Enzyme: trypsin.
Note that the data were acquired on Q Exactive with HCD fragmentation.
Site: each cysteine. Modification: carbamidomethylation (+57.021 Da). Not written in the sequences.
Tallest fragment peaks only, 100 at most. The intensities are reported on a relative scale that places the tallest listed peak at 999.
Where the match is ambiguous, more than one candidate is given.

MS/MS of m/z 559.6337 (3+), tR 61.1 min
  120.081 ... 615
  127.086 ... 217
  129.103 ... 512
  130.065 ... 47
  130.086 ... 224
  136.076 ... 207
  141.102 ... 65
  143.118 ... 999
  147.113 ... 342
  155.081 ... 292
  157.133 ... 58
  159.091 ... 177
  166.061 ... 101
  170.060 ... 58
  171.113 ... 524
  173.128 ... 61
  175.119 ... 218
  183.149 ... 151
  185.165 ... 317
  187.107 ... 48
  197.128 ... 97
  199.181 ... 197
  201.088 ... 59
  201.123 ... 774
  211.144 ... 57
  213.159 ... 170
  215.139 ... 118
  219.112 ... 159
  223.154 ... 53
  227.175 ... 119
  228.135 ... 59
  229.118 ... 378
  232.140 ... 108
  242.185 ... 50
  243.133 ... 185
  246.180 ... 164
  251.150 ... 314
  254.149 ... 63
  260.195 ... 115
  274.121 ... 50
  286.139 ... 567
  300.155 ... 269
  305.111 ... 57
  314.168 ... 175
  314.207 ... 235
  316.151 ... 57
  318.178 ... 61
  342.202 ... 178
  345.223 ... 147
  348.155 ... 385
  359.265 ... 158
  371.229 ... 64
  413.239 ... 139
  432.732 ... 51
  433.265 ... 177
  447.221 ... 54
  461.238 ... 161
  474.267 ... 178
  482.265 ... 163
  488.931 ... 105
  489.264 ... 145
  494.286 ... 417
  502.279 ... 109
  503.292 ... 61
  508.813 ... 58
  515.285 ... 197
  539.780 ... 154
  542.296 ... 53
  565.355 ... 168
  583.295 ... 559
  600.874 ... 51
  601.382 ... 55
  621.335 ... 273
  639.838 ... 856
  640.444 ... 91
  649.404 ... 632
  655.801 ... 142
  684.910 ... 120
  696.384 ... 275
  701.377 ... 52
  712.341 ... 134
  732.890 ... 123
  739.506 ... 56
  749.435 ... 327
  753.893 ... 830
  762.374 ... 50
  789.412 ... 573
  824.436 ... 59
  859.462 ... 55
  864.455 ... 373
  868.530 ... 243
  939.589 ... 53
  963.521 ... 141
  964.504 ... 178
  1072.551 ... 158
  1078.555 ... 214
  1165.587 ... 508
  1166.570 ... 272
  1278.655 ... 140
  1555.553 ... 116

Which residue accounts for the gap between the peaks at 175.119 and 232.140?
The gap is 57.021, which matches glycine (G), residue mass 57.021.

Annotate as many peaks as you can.
y1 +R (175.12), y2 +G (232.14), y3 +L (345.22), y4 +E (474.27), y5 +F (621.34), y6 +K (749.44), y7 +D (864.46), y7++ (432.73), y8 +V (963.52), y8++ (482.27), y9 +D (1078.56), y9++ (539.78), y10 +S (1165.59), y10++ (583.30), y11++ +L (639.84), y12++ +I (696.38), y13++ +D (753.89), y14++ +A (789.41), b2 +VA (171.11), b3 +D (286.14), a2 (143.12), int(LS-CO) (173.13), int(IL-CO) (199.18), int(LS) (201.12), int(EL-CO) (215.14), int(IL) (227.18), int(DI) (229.12), int(EL) (243.13), int(ADI) (300.16), int(ILS) (314.21), int(LSD) (316.15), int(DIL) (342.20), int(ADIL) (413.24), int(FELG) (447.22), imm. F (120.08)

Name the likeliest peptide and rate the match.
VADILSDVDKFELGR, probability 0.99